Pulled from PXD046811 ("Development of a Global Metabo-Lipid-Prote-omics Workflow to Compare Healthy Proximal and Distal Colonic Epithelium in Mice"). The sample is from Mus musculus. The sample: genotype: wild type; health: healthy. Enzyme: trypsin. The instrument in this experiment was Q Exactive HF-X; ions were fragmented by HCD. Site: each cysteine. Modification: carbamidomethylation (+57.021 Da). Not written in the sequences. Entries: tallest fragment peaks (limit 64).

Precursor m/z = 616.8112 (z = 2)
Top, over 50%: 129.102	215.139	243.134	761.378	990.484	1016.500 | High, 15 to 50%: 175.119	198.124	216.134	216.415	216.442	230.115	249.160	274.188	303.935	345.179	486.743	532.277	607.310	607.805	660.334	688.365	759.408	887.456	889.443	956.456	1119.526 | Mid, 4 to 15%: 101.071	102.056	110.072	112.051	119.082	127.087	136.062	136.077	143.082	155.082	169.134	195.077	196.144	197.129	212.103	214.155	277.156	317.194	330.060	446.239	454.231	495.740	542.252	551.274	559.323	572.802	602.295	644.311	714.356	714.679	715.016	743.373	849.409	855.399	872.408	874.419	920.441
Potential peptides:
1. IETQTQEEVR: 99%
Mods: none; Calculated monoisotopic mass: 1231.6044 Da; Precursor error: +2.8 ppm; Share of listed intensity explained: 44%; Cleavages seen: 8 of 9; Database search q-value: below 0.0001; From protein: Secretogranin-2 (Scg2, Q03517); Protein's organism: Mus musculus; Residues whose order the peaks leave open: none
Annotated peaks: 101.071 = immonium Q, 102.056 = immonium E, 175.119 = y(1), 212.103 = internal TQ-H2O, 215.139 = a(2), 230.115 = internal TQ, 243.134 = b(2), 274.188 = y(2), 454.231 = b(4)-H2O, 486.743 = y(8)-H2O++, 495.740 = y(8)++, 532.277 = y(4), 607.805 = p-H2O++, 660.334 = y(5), 743.373 = y(6)-H2O, 761.378 = y(6), 872.408 = y(7)-NH3, 889.443 = y(7), 990.484 = y(8), 1119.526 = y(9)